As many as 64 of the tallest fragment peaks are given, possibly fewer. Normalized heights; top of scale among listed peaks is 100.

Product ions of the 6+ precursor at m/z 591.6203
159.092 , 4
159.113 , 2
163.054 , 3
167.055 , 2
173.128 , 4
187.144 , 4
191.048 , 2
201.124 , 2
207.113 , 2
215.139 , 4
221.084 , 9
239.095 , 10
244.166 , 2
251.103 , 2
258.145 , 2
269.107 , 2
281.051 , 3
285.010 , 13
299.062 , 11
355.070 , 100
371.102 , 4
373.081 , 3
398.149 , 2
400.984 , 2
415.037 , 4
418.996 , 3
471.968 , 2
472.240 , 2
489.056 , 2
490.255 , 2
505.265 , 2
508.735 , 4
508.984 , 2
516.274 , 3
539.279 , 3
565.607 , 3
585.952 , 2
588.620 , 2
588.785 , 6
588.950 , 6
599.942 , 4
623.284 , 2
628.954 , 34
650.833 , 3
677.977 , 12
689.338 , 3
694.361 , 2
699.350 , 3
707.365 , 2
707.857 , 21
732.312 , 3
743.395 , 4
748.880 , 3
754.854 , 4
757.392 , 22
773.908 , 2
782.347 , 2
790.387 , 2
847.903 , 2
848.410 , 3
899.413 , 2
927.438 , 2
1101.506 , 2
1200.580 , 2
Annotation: y4 at 539.279 | y6 +NH at 790.387 | y7 +H at 927.438 | y11²⁺ at 689.338 | y12²⁺ +M at 754.854 | y14²⁺ +SV at 847.903 | y14³⁺ at 565.607 | y15²⁺ +C at 899.413 | y15³⁺ at 599.942 | y16³⁺ +S at 628.954 | y17³⁺ +F at 677.977 | b2 +LT at 215.139 | b11²⁺ at 650.833 | b12²⁺ +N at 707.857 | b12³⁺ at 472.240 | b13²⁺ +V at 757.392 | b13³⁺ at 505.265 | y2-NH3 at 258.145 | b12-NH3²⁺ at 699.350 | b13-NH3²⁺ at 748.880 | a2 at 187.144 | parent-H2O⁶⁺ at 588.620 | parent-NH3⁶⁺ at 588.785 | internal MHE at 398.149 | immonium W at 159.092 | parent-NH3⁶⁺ isotope at 588.950 | y14²⁺ isotope at 848.410
Call: LTVDKSRWQEGNVFSCSVMHEALHNHYTQK, probability 0.90
Modifications: none | Elemental formula: C154H234N46O47S2 | Calculated mass: 3543.6776 Da | Error: +0.2 ppm | Bond coverage: 12 of 29 | Measured neutral mass: 3543.678 Da | Stretches of unproven order: L1-T2, V3-G11, S17-V18, H20-L23, N25-H26, Y27-K30

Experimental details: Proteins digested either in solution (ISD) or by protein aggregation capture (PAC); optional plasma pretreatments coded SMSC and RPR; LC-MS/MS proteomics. The sample: material: plasma. Enzymatic digestion was performed using trypsin. Note that fragmentation was by HCD.